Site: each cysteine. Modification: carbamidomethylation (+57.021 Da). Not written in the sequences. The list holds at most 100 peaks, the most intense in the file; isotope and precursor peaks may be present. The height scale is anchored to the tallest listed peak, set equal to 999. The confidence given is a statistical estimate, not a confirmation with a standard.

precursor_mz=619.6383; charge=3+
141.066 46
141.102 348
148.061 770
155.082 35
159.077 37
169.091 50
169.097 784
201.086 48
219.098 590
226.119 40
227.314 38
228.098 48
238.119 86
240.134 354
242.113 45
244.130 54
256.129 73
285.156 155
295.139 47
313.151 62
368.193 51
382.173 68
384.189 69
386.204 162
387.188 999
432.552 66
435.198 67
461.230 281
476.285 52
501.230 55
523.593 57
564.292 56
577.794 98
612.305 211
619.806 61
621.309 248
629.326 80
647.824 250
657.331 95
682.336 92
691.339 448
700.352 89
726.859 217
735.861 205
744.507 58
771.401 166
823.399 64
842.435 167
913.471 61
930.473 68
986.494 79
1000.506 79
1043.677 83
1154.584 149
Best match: ADKADKAAASGPASASAPAAE [99%]
PTMs: none | Explained intensity: 79% | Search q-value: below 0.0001 | Protein: Integral membrane protein 2C (Itm2c, Q91VK4) | Protein's organism: Mus musculus | Observed mass: 1855.893 Da
Labelled peaks: 387.188: y4; 169.097: internal-PA; 148.061: y1; 219.098: y2; 691.339: b16-H2O++; 240.134: internal-APA; 141.102: internal-PA-CO; 647.824: b15-H2O++; 621.309: b14++; 726.859: b17-H2O++; 612.305: b6-NH3; 735.861: b17++; 842.435: b9; 771.401: b8; 386.204: b4; 1154.584: b13; 577.794: b13++; 238.119: internal-PAS-H2O; 629.326: b6; 986.494: b11; 256.129: internal-PAS; 313.151: internal-ASGP; 501.230: b5; 244.130: internal-DK; 368.193: b4-H2O; 201.086: y2-H2O; 242.113: b5-H2O++; 226.119: internal-GPA; 159.077: a2; 155.082: internal-GP

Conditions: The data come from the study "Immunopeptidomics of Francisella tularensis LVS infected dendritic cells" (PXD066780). The peptides were analyzed without enzymatic digestion. The spectra were recorded on Q Exactive.